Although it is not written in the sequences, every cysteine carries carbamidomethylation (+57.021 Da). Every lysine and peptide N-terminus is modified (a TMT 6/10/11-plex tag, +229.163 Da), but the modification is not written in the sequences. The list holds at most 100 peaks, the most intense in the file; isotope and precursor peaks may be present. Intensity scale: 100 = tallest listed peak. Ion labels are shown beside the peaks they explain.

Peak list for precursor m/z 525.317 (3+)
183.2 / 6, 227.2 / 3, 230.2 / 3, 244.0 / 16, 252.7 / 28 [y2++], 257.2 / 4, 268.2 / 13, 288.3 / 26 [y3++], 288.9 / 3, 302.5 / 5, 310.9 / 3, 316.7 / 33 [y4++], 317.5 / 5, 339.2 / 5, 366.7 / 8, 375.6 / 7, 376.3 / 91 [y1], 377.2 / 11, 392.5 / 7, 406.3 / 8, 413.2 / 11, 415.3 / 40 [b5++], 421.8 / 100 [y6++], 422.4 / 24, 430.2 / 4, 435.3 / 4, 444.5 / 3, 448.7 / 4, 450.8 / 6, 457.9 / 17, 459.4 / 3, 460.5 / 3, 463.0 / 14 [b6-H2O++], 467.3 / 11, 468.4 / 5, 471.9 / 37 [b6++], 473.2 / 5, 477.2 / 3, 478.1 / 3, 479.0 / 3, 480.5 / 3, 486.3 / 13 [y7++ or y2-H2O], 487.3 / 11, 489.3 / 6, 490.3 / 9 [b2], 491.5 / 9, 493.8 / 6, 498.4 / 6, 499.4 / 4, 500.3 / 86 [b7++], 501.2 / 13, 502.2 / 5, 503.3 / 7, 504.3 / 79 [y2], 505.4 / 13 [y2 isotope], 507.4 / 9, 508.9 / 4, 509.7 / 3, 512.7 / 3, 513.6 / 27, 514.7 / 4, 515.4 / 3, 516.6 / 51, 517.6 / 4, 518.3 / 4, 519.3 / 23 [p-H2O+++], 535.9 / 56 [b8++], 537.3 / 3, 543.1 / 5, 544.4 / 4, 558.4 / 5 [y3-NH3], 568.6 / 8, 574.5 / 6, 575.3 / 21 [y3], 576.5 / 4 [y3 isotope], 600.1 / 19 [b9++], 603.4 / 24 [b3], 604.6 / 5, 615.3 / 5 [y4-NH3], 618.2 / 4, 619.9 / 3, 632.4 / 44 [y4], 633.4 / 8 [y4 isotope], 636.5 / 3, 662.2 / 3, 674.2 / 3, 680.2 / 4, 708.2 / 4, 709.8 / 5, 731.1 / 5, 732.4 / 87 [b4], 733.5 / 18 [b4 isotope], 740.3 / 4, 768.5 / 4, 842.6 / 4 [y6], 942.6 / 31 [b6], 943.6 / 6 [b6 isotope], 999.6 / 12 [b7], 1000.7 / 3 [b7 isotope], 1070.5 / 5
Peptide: M(+15.99)LIEPLGAQK (prob. 0.99)
PTMs: oxidation on M1 | Chemical formula: C65[13C]8H126N14[15N]2O19S | Calculated mass: 1572.9315 Da | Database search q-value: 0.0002 | Observed mass: 1572.929 Da

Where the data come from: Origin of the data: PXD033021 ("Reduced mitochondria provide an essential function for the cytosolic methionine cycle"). The sample was sourced from Paratrimastix pyriformis. The sample: material: cells; tmt channels: differential centrifugation subcellular fractions (LOPIT). The digestion used trypsin. Instrument: Orbitrap Fusion; fragmentation: CID. Expect fragment mass errors of up to 0.5 m/z.